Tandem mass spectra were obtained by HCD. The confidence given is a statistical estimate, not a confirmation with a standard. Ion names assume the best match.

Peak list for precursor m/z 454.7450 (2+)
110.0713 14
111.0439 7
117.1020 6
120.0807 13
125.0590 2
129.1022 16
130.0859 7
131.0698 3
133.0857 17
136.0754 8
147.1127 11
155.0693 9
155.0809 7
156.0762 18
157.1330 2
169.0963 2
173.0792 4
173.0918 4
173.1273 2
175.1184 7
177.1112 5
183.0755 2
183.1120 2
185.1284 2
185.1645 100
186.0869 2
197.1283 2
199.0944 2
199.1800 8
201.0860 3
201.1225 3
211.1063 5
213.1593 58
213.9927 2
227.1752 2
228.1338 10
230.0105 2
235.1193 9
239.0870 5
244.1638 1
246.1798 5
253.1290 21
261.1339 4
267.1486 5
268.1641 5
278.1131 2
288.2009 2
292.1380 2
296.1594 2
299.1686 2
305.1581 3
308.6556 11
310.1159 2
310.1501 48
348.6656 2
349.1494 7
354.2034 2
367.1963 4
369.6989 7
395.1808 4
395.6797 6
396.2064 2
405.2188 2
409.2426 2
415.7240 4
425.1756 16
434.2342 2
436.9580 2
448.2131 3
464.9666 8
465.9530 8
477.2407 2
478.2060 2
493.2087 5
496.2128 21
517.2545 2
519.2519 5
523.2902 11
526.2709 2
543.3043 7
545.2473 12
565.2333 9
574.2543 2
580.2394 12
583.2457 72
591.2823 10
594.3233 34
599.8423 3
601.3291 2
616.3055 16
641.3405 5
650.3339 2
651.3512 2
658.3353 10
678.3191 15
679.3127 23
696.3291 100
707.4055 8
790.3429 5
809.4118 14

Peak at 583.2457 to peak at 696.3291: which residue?
The difference is 113.0834, which corresponds to leucine or isoleucine (L/I), residue mass 113.0841.

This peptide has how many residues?
Number of residues: 9.

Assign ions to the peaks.
- 156.0762: y1 +H
- 253.1290: y2 +P
- 310.1501: y3 +G
- 425.1756: y4 +D
- 496.2128: y5 +A
- 583.2457: y6 +S
- 696.3291: y7 +L
- 348.6656: y7^2
- 809.4118: y8 +L
- 213.1593: b2 +VL
- 235.1193: y2-18
- 292.1380: y3-18
- 478.2060: y5-18
- 565.2333: y6-18
- 678.3191: y7-18
- 396.2064: y8-18^2
- 185.1645: a2
- 155.0809: internal GP
- 173.1273: internal LS-28
- 183.1120: internal LS-18
- 199.1800: internal LL-28
- 201.1225: internal LS
- 227.1752: internal LL
- 110.0713: Imm-H

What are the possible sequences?
  VLLSADGPH (confidence 99%)